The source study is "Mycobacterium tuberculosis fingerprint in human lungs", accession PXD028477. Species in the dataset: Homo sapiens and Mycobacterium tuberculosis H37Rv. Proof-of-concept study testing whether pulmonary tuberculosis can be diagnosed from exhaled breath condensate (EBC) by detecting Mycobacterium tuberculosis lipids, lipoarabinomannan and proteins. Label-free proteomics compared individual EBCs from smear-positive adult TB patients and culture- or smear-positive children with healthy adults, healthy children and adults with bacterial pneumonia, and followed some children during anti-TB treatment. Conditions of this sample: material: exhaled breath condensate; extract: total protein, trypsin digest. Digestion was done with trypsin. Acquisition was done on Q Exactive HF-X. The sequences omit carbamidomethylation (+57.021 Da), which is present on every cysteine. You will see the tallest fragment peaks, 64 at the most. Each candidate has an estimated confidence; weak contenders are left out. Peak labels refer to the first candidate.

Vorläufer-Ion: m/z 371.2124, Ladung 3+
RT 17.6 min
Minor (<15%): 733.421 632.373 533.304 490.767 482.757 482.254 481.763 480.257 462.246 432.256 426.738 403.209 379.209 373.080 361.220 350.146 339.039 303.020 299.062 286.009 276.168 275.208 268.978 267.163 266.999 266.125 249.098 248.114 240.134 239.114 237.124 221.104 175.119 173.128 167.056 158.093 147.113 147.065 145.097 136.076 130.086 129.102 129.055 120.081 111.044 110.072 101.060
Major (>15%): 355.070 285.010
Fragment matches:
* 175.119 = y1+
* 361.220 = y3+
* 432.256 = y4+
* 533.304 = y5+
* 632.373 = y6+
* 733.421 = y7+
* 379.209 = b3+
* 480.257 = b4+
* 158.093 = y1-NH3+
* 426.738 = y8-H2O++
* 490.767 = y9-H2O++
* 462.246 = b4-H2O+
* 110.072 = imm H
Best candidate: IQHTVTASVR (confident, 99%)
Formula: C47H82N16O15
Monoisotopic mass: 1110.6146 Da
Error: +0.7 ppm
Explained intensity: 15%
Backbone bonds with an ion: 6 of 9
Precursor neutral mass: 1110.615 Da
Residues the ladder does not order: I1-H3, S8-V9